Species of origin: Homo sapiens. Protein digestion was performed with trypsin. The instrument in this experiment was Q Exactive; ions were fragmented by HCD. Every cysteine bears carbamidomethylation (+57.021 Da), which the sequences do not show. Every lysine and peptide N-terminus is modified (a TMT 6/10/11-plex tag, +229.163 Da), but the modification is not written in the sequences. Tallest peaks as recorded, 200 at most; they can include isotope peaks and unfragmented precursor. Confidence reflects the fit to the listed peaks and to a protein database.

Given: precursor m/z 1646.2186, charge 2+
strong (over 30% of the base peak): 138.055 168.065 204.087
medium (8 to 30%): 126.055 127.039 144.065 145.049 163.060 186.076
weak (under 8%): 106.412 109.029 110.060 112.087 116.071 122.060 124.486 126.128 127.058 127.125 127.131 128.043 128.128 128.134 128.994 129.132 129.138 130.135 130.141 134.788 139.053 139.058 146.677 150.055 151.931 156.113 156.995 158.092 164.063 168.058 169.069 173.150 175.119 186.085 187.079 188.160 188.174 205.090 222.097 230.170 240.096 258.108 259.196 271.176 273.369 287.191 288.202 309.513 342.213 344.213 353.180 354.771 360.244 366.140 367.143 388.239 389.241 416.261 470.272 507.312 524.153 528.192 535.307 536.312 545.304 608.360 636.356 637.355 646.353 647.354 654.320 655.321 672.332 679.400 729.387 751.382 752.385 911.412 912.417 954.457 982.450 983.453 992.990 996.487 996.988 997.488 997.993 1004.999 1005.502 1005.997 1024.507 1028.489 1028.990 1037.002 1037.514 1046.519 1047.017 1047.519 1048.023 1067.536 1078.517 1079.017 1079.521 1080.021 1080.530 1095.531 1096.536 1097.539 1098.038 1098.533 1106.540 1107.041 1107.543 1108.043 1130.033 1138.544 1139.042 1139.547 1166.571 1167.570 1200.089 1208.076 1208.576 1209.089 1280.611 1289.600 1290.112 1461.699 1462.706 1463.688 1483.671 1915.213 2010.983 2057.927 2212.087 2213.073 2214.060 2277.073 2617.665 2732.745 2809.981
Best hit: no reliable match
Measured neutral mass: 3290.423 Da